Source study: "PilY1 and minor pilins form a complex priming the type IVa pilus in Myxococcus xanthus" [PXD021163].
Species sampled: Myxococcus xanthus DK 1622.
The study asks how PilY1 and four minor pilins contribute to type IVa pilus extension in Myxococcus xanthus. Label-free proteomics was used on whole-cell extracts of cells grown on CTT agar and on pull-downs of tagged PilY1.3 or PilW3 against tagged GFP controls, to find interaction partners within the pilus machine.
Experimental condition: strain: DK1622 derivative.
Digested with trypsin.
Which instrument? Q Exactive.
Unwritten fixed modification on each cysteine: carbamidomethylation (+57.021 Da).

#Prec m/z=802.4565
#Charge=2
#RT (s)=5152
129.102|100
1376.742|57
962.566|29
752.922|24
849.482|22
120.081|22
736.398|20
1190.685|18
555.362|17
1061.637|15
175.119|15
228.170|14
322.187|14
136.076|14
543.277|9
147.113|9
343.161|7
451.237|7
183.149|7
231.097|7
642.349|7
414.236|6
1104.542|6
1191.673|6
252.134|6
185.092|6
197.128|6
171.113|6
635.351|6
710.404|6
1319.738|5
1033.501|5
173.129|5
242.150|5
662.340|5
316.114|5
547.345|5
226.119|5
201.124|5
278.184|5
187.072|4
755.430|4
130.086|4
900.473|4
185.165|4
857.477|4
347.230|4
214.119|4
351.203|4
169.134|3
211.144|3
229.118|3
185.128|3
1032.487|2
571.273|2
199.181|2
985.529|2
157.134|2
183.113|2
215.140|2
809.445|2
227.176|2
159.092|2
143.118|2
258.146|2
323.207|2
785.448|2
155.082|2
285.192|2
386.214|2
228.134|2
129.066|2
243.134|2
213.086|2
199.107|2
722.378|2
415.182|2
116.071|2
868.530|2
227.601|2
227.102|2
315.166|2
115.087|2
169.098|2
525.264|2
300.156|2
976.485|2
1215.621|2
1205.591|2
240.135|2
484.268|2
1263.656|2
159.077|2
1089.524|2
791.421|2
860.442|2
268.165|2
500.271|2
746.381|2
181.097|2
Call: VKGEEVLLTALEFR
Estimated confidence: 99%
Modified residues: none; Elemental formula: C73H122N18O22; Error: +0.2 ppm; Explained intensity: 49%; Backbone bonds with an ion: 11 of 13; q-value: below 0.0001; Source protein: DNA-binding response regulator phoP1 (phoP1, Q1D334); Position in protein: 148-161; Measured neutral mass: 1602.898 Da; Order taken from the database: A10-E12
Matched peaks:
* 120.081 = imm. F
* 157.134 = int(AL-CO)
* 159.077 = int(GE-CO)
* 175.119 = y1
* 185.128 = int(AL)
* 187.072 = int(GE)
* 197.128 = int(LT-H2O)
* 199.181 = int(LL-CO)
* 201.124 = int(EV-CO)
* 211.144 = b2-NH3
* 215.140 = int(LT)
* 227.176 = int(LL)
* 228.170 = b2
* 229.118 = int(EV)
* 243.134 = int(LE)
* 268.165 = b3-NH3
* 285.192 = b3
* 315.166 = int(KGE)
* 316.114 = int(GEE)
* 322.187 = y2
* 414.236 = b4
* 415.182 = int(GEEV)
* 525.264 = b5-H2O
* 543.277 = b5
* 635.351 = y5
* 642.349 = b6
* 736.398 = y6
* 752.922 = y13++
* 755.430 = b7
* 849.482 = y7
* 962.566 = y8
* 1061.637 = y9
* 1190.685 = y10
* 1376.742 = y12